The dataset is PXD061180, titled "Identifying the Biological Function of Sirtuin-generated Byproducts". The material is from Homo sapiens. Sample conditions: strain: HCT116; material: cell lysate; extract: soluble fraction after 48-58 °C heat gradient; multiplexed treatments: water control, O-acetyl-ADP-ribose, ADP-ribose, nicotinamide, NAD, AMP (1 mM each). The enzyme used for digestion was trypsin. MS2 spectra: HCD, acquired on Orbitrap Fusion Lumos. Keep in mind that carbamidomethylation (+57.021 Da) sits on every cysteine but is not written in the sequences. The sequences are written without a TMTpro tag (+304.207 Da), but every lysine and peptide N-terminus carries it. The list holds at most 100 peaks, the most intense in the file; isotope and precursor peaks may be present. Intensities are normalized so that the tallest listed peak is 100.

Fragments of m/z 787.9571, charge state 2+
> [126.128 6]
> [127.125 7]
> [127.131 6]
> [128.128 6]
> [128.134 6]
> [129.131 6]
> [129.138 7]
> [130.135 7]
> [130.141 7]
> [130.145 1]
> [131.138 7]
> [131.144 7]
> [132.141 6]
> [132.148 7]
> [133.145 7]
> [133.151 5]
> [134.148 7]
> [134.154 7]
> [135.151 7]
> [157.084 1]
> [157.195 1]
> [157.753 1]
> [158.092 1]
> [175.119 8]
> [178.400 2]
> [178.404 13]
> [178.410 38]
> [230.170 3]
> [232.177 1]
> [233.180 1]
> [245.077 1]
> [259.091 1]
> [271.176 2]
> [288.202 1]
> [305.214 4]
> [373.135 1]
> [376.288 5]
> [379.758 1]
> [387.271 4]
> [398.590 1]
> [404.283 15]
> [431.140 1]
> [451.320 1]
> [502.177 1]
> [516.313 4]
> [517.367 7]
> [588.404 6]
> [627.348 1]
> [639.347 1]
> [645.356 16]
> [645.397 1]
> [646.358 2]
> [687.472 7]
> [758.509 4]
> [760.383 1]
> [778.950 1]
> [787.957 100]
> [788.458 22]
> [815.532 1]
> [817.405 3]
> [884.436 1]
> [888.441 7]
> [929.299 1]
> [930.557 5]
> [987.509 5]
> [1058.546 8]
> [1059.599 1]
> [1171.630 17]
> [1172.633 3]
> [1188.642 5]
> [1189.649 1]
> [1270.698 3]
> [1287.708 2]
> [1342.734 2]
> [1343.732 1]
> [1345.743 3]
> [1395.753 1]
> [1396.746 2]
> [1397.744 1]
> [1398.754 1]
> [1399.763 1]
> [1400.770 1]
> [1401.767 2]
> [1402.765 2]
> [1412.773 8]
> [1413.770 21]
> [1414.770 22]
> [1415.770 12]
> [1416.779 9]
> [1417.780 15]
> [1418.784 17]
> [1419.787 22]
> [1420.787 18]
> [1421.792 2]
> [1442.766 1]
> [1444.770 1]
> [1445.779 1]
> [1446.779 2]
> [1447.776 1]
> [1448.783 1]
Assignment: VLAVAGDEEVIR [confident, 99%]
Mods: only the fixed ones | Bond coverage: 11 of 11 | Source protein: p21-activated protein kinase-interacting protein 1 (PAK1IP1, Q9NWT1) | Location: 217-228 | Protein's organism: Homo sapiens | Neutral mass: 1573.900 Da | Order not fixed by the main ion series: none
Peaks accounted for: 126.128 -> reporter ion, 127.125 -> reporter ion, 127.131 -> reporter ion, 128.128 -> reporter ion, 128.134 -> reporter ion, 129.131 -> reporter ion, 129.138 -> reporter ion, 130.135 -> reporter ion, 130.141 -> reporter ion, 130.145 -> reporter ion, 131.138 -> reporter ion, 131.144 -> reporter ion, 132.141 -> reporter ion, 132.148 -> reporter ion, 133.145 -> reporter ion, 133.151 -> reporter ion, 134.148 -> reporter ion, 134.154 -> reporter ion, 135.151 -> reporter ion, 158.092 -> y1-NH3, 175.119 -> y1, 271.176 -> y2-NH3, 288.202 -> y2, 305.214 -> tag ion, 373.135 -> int. AGDE, 376.288 -> a1, 387.271 -> y3, 404.283 -> b1, 431.140 -> int. GDEE, 516.313 -> y4, 517.367 -> b2, 588.404 -> b3, 627.348 -> y5-H2O, 645.356 -> y5, 646.358 -> y5 iso1, 687.472 -> b4, 758.509 -> b5, 760.383 -> y6, 778.950 -> precursor-H2O++, 787.957 -> precursor++, 788.458 -> precursor++ iso1, 815.532 -> b6, 817.405 -> y7, 888.441 -> y8, 930.557 -> b7, 987.509 -> y9, 1058.546 -> y10, 1059.599 -> b8, 1171.630 -> y11, 1172.633 -> y11 iso1, 1188.642 -> b9, 1189.649 -> b9 iso1, 1287.708 -> b10